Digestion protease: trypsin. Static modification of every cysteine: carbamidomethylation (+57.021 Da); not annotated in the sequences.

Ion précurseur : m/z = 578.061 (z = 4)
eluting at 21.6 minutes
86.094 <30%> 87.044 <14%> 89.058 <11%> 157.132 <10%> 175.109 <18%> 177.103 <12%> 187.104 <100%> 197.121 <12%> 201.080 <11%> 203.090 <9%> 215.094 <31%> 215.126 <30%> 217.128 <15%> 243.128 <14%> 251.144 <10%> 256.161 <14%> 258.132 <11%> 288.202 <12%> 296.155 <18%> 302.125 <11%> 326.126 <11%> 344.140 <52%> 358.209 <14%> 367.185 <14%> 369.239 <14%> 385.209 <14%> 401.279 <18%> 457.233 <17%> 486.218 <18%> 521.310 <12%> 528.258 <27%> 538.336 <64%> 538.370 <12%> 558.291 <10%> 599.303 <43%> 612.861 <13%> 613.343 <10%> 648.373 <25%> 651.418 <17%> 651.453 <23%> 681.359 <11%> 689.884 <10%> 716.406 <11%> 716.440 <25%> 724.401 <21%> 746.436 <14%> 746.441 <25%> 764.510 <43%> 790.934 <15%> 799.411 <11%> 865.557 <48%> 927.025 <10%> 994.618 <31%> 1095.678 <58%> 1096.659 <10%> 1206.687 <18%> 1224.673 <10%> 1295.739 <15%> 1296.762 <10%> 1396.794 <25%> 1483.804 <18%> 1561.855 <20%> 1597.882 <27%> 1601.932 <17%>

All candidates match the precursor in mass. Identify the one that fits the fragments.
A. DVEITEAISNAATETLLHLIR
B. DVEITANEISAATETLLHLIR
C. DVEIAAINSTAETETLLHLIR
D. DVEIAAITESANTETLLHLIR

C (DVEIAAINSTAETETLLHLIR).

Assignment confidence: very high
Fragment assignments: y2 288.202, y4 538.336, y5 651.418, y6 764.510, y7 865.557, y8 994.618, y10 1224.673, y10^2 612.861, y11 1295.739, y11^2 648.373, y12 1396.794, y13 1483.804, y14 1597.882, y17^2 927.025, b3 344.140, b4 457.233, b5 528.258, b6 599.303, y4-NH3 521.310, y10-H2O 1206.687, y12-H2O^2 689.884, internal EIAA 385.209, immonium L/I 86.094